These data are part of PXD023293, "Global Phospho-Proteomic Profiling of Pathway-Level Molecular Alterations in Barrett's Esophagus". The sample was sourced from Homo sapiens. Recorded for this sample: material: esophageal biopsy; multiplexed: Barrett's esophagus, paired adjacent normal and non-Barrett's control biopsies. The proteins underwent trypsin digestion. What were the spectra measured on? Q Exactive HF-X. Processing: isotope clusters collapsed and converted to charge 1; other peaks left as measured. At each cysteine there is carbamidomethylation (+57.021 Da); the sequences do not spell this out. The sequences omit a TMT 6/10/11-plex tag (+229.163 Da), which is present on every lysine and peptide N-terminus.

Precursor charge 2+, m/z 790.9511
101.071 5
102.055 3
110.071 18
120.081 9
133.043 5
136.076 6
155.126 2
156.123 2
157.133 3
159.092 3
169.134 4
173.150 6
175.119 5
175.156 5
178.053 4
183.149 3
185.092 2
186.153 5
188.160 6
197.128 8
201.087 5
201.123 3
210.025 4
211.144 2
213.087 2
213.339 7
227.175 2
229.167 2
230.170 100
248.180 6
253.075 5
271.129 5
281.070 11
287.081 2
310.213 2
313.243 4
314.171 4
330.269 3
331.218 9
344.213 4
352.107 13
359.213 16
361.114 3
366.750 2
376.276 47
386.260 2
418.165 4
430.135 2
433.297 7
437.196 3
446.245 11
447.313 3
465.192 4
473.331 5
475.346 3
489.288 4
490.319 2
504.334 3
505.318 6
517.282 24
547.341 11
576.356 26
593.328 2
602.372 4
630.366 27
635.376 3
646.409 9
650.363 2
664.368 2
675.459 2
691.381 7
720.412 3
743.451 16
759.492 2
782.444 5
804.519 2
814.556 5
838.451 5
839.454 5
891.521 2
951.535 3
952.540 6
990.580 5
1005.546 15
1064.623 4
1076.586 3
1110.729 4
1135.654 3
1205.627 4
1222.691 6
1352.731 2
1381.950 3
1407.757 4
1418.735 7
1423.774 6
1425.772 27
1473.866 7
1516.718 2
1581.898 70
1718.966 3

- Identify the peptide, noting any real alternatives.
  ESALLFDAEK
Confidence in the match: high, 99%

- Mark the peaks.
  230.17 cleaved tag
376.28 y1
630.37 b4
576.36 y3
517.28 b3
359.21 b1
743.45 b5
1005.55 b7
446.25 b2
120.08 imm. F
331.22 a1
691.38 y4
505.32 y2
1222.69 y9
839.45 y5 isotope
838.45 y5
782.44 parent-NH3^2+
489.29 a3
1205.63 b9
602.37 a4
1064.62 y7
951.54 y6
1076.59 b8
102.06 imm. E
1135.65 y8

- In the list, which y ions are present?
  y1, y2, y3, y4, y5, y6, y7, y8 and y9.